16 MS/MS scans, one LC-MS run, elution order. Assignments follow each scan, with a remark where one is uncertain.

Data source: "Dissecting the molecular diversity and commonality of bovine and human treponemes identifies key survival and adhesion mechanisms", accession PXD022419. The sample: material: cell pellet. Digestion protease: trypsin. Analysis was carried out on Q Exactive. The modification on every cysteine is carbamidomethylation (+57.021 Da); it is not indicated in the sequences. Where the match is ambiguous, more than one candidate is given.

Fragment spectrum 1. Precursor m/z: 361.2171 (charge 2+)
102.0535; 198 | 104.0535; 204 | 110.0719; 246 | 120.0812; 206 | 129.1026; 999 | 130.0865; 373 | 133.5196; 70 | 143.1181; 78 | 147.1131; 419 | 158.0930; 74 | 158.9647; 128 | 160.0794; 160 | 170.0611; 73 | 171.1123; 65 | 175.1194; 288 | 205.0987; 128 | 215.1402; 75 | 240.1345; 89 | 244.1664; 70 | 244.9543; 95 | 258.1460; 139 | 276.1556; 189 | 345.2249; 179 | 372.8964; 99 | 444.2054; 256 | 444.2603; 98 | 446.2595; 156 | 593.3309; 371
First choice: no confident match

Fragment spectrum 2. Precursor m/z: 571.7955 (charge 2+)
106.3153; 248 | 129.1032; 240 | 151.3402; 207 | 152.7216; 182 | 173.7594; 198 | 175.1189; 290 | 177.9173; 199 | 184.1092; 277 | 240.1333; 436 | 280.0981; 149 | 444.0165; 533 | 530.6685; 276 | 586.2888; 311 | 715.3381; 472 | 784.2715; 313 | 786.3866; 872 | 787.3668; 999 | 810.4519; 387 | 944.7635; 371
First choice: GSLVAEGQPER
Match probability: 90%
Next best: nothing close
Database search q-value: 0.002
Peak labels:
106.3153; 248 ? | 129.1032; 240 ? | 151.3402; 207 ? | 152.7216; 182 ? | 173.7594; 198 ? | 175.1189; 290 y1 | 177.9173; 199 ? | 184.1092; 277 ? | 240.1333; 436 b3-H2O | 280.0981; 149 ? | 444.0165; 533 ? | 530.6685; 276 ? | 586.2888; 311 y5 | 715.3381; 472 y6 | 784.2715; 313 ? | 786.3866; 872 y7 | 787.3668; 999 ? | 810.4519; 387 ? | 944.7635; 371 ?

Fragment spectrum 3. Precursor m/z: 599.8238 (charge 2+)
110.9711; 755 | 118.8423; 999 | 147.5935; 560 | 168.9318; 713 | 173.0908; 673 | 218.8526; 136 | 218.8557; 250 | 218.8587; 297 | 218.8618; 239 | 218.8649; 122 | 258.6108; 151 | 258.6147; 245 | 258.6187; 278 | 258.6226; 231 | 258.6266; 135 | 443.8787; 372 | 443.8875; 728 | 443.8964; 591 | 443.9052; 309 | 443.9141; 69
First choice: no peptide assigned

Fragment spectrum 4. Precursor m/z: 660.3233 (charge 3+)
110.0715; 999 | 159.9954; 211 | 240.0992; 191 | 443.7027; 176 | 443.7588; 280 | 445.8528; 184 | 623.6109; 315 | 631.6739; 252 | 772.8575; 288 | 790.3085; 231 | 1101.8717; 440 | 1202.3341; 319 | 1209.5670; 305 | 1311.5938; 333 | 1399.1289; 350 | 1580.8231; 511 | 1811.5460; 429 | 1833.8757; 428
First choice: none found

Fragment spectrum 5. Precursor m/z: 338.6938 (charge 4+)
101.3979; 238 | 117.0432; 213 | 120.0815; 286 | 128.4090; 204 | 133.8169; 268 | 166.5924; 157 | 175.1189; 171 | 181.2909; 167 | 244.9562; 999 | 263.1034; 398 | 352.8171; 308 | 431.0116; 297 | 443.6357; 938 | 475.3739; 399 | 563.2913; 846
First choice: no confident match

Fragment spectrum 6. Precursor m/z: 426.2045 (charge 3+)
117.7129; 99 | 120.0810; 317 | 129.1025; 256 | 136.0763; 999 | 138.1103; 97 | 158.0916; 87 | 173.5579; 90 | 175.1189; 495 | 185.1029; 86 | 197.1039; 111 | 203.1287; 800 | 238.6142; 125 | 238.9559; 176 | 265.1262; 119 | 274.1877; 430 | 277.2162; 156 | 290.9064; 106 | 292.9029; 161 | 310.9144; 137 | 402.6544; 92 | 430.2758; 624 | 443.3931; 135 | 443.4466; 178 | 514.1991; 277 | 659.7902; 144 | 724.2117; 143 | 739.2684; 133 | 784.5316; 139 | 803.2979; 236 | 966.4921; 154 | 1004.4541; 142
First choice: none found

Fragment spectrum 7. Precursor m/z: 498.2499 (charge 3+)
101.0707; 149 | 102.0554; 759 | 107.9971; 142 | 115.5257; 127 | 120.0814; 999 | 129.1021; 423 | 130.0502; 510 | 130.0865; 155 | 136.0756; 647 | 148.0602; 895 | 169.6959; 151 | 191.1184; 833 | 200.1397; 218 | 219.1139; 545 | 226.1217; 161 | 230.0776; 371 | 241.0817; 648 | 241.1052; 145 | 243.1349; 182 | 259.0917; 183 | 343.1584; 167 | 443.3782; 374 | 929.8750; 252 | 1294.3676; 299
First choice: EELLQAANENYAK
Match probability: 60%
Next best: nothing close
Peak labels:
101.0707; 149 imm Q | 102.0554; 759 a1 | 107.9971; 142 ? | 115.5257; 127 ? | 120.0814; 999 ? | 129.1021; 423 y1-H2O | 130.0502; 510 ? | 130.0865; 155 y1-NH3 | 136.0756; 647 imm Y | 148.0602; 895 ? | 169.6959; 151 ? | 191.1184; 833 ? | 200.1397; 218 y2-H2O | 219.1139; 545 ? | 226.1217; 161 ? | 230.0776; 371 ? | 241.0817; 648 b2-H2O | 241.1052; 145 ? | 243.1349; 182 ? | 259.0917; 183 b2 | 343.1584; 167 ? | 443.3782; 374 ? | 929.8750; 252 ? | 1294.3676; 299 ?

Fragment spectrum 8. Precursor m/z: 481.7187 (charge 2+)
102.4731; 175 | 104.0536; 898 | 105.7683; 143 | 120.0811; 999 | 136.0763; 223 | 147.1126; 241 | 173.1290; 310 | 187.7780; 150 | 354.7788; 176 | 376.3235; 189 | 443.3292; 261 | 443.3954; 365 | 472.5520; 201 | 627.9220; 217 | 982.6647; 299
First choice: unassigned

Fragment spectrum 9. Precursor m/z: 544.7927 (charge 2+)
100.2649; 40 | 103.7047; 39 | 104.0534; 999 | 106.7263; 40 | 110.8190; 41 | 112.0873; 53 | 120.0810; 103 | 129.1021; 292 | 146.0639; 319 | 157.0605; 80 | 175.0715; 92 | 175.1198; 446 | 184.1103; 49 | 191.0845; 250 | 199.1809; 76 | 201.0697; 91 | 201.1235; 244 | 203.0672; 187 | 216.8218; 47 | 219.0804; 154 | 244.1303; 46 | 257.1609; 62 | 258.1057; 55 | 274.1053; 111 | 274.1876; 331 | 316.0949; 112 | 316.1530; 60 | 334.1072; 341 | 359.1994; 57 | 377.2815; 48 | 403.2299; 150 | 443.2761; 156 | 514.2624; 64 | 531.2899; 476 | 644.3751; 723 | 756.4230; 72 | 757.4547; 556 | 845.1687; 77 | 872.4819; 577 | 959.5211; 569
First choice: no peptide assigned
A peptide near this m/z would explain some peaks: MSDILQEVR [z=2] - y1 175.1198, b2 219.0804, y2 274.1876, b3 334.1072, y3 403.2299, y4 531.2899, y5 644.3751, y6 757.4547, y7 872.4819, y8 959.5211

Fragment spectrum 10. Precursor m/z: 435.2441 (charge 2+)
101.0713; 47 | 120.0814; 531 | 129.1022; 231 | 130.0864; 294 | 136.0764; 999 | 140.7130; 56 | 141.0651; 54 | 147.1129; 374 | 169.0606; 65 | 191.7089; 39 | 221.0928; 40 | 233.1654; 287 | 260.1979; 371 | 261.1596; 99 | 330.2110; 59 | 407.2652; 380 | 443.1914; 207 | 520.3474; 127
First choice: EGYLFLK
Match probability: 90%
Next best: nothing close
Peak labels:
101.0713; 47 ? | 120.0814; 531 imm F | 129.1022; 231 y1-H2O | 130.0864; 294 y1-NH3 | 136.0764; 999 imm Y | 140.7130; 56 ? | 141.0651; 54 ? | 147.1129; 374 y1 | 169.0606; 65 b2-H2O | 191.7089; 39 ? | 221.0928; 40 GY internal | 233.1654; 287 LF-CO internal | 260.1979; 371 y2 | 261.1596; 99 LF internal | 330.2110; 59 ? | 407.2652; 380 y3 | 443.1914; 207 ? | 520.3474; 127 y4

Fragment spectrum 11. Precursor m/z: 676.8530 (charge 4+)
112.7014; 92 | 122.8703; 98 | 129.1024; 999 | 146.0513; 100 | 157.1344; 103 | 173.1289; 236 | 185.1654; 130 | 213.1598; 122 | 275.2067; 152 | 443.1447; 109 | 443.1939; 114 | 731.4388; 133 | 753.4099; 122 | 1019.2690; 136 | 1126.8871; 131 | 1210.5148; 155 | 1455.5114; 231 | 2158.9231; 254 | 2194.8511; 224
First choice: VLSNTQADDAAIDEQRVFVDELKK
Match probability: 60%
Next best: nothing close
Peak labels:
112.7014; 92 ? | 122.8703; 98 ? | 129.1024; 999 y1-H2O | 146.0513; 100 ? | 157.1344; 103 ? | 173.1289; 236 ? | 185.1654; 130 a2 | 213.1598; 122 b2 | 275.2067; 152 y2 | 443.1447; 109 ? | 443.1939; 114 ? | 731.4388; 133 y6 | 753.4099; 122 y12++ | 1019.2690; 136 ? | 1126.8871; 131 ? | 1210.5148; 155 ? | 1455.5114; 231 ? | 2158.9231; 254 ? | 2194.8511; 224 ?

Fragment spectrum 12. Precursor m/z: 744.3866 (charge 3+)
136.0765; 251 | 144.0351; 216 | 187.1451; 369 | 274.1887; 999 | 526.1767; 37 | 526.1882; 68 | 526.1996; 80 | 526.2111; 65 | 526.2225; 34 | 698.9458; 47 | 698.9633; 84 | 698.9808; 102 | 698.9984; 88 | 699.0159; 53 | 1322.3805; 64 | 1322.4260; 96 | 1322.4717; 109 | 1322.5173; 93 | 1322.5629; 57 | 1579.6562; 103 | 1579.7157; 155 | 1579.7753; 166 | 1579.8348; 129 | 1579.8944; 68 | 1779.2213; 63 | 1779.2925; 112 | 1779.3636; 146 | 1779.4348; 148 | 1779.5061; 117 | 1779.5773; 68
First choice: unassigned

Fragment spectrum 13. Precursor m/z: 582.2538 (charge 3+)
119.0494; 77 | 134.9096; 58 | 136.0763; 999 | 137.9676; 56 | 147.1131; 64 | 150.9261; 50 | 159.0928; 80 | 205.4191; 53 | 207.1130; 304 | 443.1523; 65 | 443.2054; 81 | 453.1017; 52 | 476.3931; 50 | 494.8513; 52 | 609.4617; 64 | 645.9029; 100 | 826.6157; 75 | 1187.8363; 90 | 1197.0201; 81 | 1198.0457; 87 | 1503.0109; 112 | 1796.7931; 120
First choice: no reliable match

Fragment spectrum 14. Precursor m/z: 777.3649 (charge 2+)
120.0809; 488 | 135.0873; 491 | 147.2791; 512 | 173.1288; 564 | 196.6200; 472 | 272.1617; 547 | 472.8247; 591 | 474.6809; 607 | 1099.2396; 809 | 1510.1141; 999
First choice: unknown

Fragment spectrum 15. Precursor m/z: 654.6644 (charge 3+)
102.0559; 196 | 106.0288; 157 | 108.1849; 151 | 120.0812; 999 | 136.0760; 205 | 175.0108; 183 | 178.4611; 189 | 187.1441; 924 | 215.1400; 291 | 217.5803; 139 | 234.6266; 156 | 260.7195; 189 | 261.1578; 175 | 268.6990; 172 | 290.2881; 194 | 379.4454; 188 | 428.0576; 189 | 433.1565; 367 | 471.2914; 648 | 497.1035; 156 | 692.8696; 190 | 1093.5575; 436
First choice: no peptide assigned

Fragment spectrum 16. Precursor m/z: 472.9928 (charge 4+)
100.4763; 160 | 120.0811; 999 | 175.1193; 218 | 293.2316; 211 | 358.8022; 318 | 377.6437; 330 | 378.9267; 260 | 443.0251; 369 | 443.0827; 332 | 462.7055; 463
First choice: no reliable match